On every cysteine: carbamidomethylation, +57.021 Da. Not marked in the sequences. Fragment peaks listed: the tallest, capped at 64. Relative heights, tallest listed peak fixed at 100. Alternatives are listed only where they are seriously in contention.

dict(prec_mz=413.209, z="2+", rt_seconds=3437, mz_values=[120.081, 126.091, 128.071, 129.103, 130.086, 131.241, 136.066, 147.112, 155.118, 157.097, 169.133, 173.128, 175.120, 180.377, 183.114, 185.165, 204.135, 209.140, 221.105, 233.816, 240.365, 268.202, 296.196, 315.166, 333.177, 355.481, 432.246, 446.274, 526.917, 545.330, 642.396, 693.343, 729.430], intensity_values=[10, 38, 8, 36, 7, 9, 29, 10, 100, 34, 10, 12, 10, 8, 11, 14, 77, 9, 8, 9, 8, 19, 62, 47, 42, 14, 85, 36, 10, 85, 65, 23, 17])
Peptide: S[Phospho]LIVEGK
Match probability: 0.65
Other contenders: S[Phospho]ILVEGK (prob. 0.35)
Explained peaks (first sequence):
y1 147.112
y2 204.135
y3 333.177
y4 432.246
y5 545.330
y1-H2O 129.103
y1-NH3 130.086
y3-H2O 315.166
b2-H3PO4 183.114
b3-H3PO4 296.196

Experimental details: The biological source of the sample is Homo sapiens. Proteolytic enzyme: trypsin. Instrument: Q Exactive.